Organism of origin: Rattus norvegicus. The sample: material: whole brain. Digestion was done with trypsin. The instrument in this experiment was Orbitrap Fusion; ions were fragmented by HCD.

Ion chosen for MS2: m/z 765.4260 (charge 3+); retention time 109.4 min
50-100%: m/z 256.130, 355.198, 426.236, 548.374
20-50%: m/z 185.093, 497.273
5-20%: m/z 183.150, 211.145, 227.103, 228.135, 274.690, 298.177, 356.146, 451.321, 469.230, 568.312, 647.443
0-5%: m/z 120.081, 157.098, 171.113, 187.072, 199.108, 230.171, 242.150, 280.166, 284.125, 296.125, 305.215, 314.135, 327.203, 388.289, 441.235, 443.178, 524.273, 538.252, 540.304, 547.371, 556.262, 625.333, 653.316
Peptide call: [Acetyl]-AAAVAAAGAGEPLSPEELVPK[TMTpro]
Certainty: almost certain
Mods: acetylation on the N-terminus and a TMTpro tag on K21
Chemical formula: C96[13C]7H169N23[15N]2O33
Precursor error: +3.1 ppm
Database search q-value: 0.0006
Protein: Mitochondrial import receptor subunit TOM22 homolog (Tomm22, Q75Q41)
Organism: Rattus norvegicus
Neutral mass: 2293.256 Da
Order taken from the database: A1-A2, A9-L18
Peaks accounted for:
| m/z | ion |
|---|---|
| 157.098 | a_2 |
| 171.113 | internal-AV |
| 183.150 | internal-PL-CO |
| 185.093 | b_2 |
| 187.072 | internal-GE |
| 199.108 | internal-EP-CO |
| 211.145 | internal-PL |
| 227.103 | internal-EP |
| 228.135 | a_3 |
| 242.150 | internal-AAV |
| 256.130 | b_3 |
| 274.690 | y_2++ |
| 280.166 | internal-PLS-H2O |
| 284.125 | internal-GEP |
| 296.125 | internal-SPE-H2O |
| 298.177 | internal-PLS |
| 305.215 | whole tag |
| 314.135 | internal-SPE |
| 327.203 | a_4 |
| 355.198 | b_4 |
| 356.146 | internal-PEE |
| 426.236 | b_5 |
| 443.178 | internal-SPEE |
| 451.321 | y_1 |
| 469.230 | internal-PEEL |
| 497.273 | b_6 |
| 524.273 | internal-PLSPE |
| 548.374 | y_2 |
| 568.312 | b_7 |
| 625.333 | b_8 |
| 647.443 | y_3 |
| 653.316 | internal-PLSPEE |